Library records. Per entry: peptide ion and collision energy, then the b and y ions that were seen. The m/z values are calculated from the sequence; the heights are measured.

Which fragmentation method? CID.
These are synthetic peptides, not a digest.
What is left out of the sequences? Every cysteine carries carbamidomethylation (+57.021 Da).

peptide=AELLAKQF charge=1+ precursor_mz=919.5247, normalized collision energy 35
294.145 1 y2
314.171 8 b3
422.240 12 y3
427.255 10 b4
493.277 10 y4
498.292 31 b5
606.361 6 y5
626.387 15 b6
719.445 16 y6
754.446 100 b7
848.488 1 y7

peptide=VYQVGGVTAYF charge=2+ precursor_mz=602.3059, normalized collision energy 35
166.086 1 y1
263.139 11 b2
329.150 35 y2
391.198 31 b3
400.187 8 y3
490.266 39 b4
501.234 97 y4
547.287 20 b5
604.309 1 b6
657.324 10 y6
703.377 100 b7
714.346 46 y7
804.425 14 b8
813.414 29 y8
875.462 33 b9
941.473 8 y9
1038.526 53 b10
1104.536 1 y10

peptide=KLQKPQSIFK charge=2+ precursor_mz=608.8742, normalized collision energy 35
242.186 12 b2
294.181 20 y2
298.200 1 b5++
360.208 2 y6++
362.229 1 b6++
370.245 11 b3
407.265 5 y3
424.255 3 y7++
462.287 10 b8++
488.285 7 y8++
494.297 8 y4
498.340 33 b4
535.821 11 b9++
544.827 100 y9++
595.393 6 b5
622.356 3 y5
719.409 99 y6
723.451 6 b6
810.483 4 b7
847.504 41 y7
923.567 43 b8
975.562 27 y8
1070.636 28 b9
1088.646 29 y9